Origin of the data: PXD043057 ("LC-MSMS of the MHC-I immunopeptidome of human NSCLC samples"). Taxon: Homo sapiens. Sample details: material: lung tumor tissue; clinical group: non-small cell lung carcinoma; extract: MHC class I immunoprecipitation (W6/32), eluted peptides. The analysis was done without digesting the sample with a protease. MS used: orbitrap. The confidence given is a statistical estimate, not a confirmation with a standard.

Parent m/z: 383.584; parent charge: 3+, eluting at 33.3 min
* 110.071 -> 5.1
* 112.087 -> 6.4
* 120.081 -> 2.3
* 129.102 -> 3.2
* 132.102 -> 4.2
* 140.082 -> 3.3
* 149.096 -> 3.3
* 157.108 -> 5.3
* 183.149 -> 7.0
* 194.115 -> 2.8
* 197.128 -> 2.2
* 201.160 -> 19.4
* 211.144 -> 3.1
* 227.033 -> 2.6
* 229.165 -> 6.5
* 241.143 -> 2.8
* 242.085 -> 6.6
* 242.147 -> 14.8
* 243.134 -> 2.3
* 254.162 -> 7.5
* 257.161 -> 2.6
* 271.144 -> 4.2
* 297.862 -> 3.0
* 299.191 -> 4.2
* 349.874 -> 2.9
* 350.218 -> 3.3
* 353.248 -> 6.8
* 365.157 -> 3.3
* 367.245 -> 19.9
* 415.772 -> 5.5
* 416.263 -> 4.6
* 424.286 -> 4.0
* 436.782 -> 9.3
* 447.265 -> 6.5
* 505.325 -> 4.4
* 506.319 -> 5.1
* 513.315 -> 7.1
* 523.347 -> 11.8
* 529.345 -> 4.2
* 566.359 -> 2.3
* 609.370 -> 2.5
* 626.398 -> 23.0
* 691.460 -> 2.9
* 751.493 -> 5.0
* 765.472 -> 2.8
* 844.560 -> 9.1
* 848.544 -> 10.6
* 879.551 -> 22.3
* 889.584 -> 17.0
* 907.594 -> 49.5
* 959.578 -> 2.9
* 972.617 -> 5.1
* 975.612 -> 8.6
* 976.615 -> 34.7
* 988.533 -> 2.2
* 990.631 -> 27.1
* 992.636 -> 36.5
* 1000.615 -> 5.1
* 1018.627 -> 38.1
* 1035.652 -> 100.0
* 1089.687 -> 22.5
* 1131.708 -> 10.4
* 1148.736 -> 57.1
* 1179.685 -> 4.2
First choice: RPLRPLRQL
Probability correct: 0.99
Modifications: none; Monoisotopic mass: 1147.7302 Da; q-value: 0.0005; Protein: Protein PRRC2B (PRRC2B, Q5JSZ5); Taxon: Homo sapiens; Precursor neutral mass: 1147.730 Da; Order not shown by the fragments: none
Fragment matches:
132.102,y1
416.263,y3
529.345,y4
626.398,y5
992.636,y8
254.162,b2
367.245,b3
523.347,b4
889.584,b7
243.134,y2-NH3
609.370,y5-NH3
765.472,y6-NH3
975.612,y8-NH3
350.218,b3-NH3
506.319,b4-NH3
436.782,b7-NH3^2+
1000.615,b8-NH3
1148.736,p
112.087,imm R-NH3